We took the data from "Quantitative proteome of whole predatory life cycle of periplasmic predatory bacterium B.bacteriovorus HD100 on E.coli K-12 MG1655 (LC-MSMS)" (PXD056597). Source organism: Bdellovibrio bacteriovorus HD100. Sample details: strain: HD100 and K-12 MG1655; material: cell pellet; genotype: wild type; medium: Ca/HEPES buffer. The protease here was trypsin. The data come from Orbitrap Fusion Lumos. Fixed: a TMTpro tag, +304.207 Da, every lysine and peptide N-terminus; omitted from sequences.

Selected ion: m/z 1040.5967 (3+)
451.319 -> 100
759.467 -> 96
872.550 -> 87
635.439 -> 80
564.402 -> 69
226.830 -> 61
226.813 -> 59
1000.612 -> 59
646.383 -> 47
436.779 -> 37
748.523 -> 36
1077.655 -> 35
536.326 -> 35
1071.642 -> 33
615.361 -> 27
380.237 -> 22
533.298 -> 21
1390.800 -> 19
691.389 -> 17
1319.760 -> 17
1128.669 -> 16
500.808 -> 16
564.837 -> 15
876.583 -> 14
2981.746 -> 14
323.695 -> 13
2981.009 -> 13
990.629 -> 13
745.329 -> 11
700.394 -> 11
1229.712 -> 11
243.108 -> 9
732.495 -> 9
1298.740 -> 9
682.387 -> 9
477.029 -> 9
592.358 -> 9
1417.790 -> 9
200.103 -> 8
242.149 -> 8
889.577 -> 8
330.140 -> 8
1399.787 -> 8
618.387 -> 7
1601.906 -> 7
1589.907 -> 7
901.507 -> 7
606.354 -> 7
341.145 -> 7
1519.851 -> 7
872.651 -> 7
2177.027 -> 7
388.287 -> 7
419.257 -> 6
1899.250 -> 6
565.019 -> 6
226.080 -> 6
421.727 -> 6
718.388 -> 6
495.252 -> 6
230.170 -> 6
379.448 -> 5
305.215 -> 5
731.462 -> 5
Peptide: NNILLQAGTSTLAQANQSNQLALK [99%]
PTMs: only the fixed ones | Chemical formula: C122[13C]14H233N35[15N]4O43 | Calculated monoisotopic mass: 3118.7596 Da | Share of listed intensity explained: 63% | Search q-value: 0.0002 | Order not shown by the fragments: S10-T11, N16-Q17
Peak assignments:
  451.319 y1
  564.402 y2
  635.439 y3
  748.523 y4
  876.583 y5
  990.629 y6
  1077.655 y7
  1319.760 y9
  1390.800 y10
  1589.907 y12
  419.257 b1
  533.298 b2
  646.383 b3
  759.467 b4
  872.550 b5
  1000.612 b6
  1071.642 b7
  1128.669 b8
  1229.712 b9
  1417.790 b11
  1601.906 b13
  1298.740 b10-H2O
  1399.787 b11-H2O
  618.387 a3
  200.103 internal QA
  242.149 internal LQ
  243.108 internal NQ
  330.140 internal NQS
  305.215 tag ion